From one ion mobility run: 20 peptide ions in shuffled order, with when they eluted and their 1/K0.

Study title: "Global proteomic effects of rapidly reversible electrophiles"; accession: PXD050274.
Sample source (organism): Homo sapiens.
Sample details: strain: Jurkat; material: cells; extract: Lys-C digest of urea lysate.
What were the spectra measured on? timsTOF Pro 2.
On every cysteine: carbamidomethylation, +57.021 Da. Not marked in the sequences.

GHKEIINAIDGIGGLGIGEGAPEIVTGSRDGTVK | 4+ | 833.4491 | 38.0 min | 1.037
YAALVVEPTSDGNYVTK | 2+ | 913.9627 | 32.3 min | 1.099
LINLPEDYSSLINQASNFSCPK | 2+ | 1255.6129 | 46.0 min | 1.254
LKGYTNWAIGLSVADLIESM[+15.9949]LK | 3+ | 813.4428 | 53.0 min | 0.924
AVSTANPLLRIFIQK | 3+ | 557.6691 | 42.5 min | 0.832
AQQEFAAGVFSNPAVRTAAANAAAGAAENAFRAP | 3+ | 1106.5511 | 43.7 min | 1.225
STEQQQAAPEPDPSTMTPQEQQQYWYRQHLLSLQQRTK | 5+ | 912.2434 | 31.4 min | 1.003
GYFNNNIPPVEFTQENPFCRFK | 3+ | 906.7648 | 42.5 min | 0.937
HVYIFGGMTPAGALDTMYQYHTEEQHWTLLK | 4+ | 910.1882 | 44.5 min | 1.089
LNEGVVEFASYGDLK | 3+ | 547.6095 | 37.8 min | 0.823
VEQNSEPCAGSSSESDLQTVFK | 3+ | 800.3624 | 32.2 min | 1.024
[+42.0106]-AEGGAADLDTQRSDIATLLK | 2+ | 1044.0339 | 39.2 min | 1.233
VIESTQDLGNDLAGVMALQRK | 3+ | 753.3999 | 39.4 min | 0.993
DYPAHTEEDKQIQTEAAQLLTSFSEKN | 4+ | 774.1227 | 43.0 min | 0.948
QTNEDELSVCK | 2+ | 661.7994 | 21.4 min | 0.893
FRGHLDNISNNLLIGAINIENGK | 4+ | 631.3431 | 39.3 min | 0.902
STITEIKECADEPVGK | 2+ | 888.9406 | 25.5 min | 1.065
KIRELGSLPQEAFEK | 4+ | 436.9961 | 28.4 min | 0.769
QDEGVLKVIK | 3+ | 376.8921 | 26.6 min | 0.711
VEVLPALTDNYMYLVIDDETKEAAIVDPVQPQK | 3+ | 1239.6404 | 51.0 min | 1.154